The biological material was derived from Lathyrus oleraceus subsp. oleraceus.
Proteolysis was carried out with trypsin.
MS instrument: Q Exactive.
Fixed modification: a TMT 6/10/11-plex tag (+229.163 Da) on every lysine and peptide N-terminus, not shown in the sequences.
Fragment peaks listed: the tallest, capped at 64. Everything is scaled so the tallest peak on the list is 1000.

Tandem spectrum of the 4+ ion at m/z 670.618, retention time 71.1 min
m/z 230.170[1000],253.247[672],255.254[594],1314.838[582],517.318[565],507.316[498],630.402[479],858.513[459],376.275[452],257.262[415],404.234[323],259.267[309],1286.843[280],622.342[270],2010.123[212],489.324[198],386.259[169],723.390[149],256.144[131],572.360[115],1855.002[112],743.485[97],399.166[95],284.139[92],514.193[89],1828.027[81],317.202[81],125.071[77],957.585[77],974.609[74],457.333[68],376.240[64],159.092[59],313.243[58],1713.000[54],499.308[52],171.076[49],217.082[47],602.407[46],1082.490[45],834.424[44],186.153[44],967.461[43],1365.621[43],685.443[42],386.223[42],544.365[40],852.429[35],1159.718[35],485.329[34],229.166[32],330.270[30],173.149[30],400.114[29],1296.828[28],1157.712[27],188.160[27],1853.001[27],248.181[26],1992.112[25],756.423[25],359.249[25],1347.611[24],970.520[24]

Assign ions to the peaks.
y1 +K (376.28), y2 +M (507.32), y3 +D (622.34), y4 +T (723.39), y5 +E (852.43), y6 +D (967.46), y7 +D (1082.49), y9 +PW (1365.62), b1 +S (317.20), b2 +S (404.23), b3 +I (517.32), b4 +L (630.40), b5 +L (743.49), b6 +D (858.51), b7 +V (957.59), b8 +K (1314.84), b11 +PWD (1713.00), b12 +D (1828.03), y1-NH3 (359.25), y5-H2O (834.42), y9-H2O (1347.61), b2-H2O (386.22), b3-H2O (499.31), b8-H2O (1296.83), b13-NH3++ (970.52), a2 (376.24), a3 (489.32), a4 (602.41), a8 (1286.84), int TD (217.08), int PW-CO (256.14), int PW (284.14), int PWD (399.17), int VK (457.33), int PWDD (514.19), int DVK (572.36), int LDVK (685.44), int KPWD (756.42), immonium W (159.09), whole tag (230.17)

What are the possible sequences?
* SSILLDVKPWDDETDMK, probability 99%

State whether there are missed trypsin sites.
Missed sites: 0.

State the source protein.
Translation elongation factor EF1B beta/delta subunit guanine nucleotide exchange domain-containing protein (KIW84_020638, A0A9D4Y628, Pisum sativum), residues 136 to 152.